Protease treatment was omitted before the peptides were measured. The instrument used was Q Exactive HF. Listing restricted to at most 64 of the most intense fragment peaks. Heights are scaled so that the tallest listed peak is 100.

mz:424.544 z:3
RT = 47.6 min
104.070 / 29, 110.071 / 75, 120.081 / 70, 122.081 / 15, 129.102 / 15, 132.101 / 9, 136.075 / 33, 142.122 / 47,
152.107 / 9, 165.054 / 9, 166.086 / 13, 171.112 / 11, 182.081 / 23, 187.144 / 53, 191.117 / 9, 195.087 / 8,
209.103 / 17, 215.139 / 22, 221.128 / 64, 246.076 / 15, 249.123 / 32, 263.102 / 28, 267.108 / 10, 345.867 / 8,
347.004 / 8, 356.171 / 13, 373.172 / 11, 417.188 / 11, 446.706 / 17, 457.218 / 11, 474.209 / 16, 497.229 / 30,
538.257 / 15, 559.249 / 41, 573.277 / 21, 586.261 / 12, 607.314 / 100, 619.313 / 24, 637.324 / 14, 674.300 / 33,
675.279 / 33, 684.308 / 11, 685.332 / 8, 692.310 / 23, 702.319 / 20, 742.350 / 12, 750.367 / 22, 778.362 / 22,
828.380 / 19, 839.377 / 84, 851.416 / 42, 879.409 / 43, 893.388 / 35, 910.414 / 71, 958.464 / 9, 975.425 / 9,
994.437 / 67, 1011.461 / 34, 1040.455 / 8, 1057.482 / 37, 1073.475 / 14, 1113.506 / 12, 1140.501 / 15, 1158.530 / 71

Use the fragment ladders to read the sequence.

At charge 3+, a precursor m/z of 424.544 gives a neutral mass of 1270.610 Da.

Series: y; read from: C-terminus; start: water plus a proton (19.018):
y1 166.086: +147.068 = F
y3 417.188: +251.102 = a gap that fits H + N (order open)
y4 474.209: +57.021 = G
y5 573.277: +99.068 = V
y6 702.319: +129.042 = E
y7 839.377: +137.058 = H
y8 910.414: +71.037 = A
y9 1057.482: +147.068 = F
y10 1158.530: +101.048 = T
Last y ion to whole peptide (MH+): 113.09 = L/I

The steps fix LTFAHEVG[251.102 Da]F, where a mass stands for residues that they leave open. Mass does not tell L from I, so L stands for either.

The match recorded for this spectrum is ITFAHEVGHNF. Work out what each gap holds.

Gap 251.102 -> HN (251.102)
Whole peptide: calculated 1270.609 Da, measured 1270.610.

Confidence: confident, 99%
Peak annotations: 166.086 -> y1 +F, 417.188 -> y3 +HN, 474.209 -> y4 +G, 573.277 -> y5 +V, 702.319 -> y6 +E, 839.377 -> y7 +H, 910.414 -> y8 +A, 1057.482 -> y9 +F, 1158.530 -> y10 +T, 215.139 -> b2 +IT, 263.102 -> y2-NH3, 684.308 -> y6-H2O, 893.388 -> y8-NH3, 446.706 -> y8-H2O(2+), 1040.455 -> y9-NH3, 187.144 -> a2, 356.171 -> internal-FAH, 457.218 -> internal-TFAH, 110.071 -> immonium H, 120.081 -> immonium F